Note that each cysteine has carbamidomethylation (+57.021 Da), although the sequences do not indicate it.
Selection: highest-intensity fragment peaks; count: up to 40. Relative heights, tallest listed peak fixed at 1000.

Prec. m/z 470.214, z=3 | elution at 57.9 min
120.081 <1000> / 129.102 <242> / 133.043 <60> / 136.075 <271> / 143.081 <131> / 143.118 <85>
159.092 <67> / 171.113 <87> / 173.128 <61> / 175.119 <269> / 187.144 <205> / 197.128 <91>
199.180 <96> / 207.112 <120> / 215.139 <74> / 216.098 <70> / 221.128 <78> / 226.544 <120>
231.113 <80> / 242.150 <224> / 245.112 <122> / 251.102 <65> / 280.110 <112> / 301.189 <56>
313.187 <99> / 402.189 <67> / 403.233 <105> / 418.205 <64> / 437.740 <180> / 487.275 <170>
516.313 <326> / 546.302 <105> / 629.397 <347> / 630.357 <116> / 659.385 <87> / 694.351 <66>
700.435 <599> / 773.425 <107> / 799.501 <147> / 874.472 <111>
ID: not identified
Neutral mass: 1407.620 Da

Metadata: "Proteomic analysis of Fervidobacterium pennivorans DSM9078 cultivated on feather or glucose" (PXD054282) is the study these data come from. Source species: Fervidobacterium pennivorans DSM 9078. Conditions of this sample: strain: DSM 9078; genome: CP003260. Peptides were generated by digestion with trypsin. Tandem mass spectra were obtained on Orbitrap Exploris 480.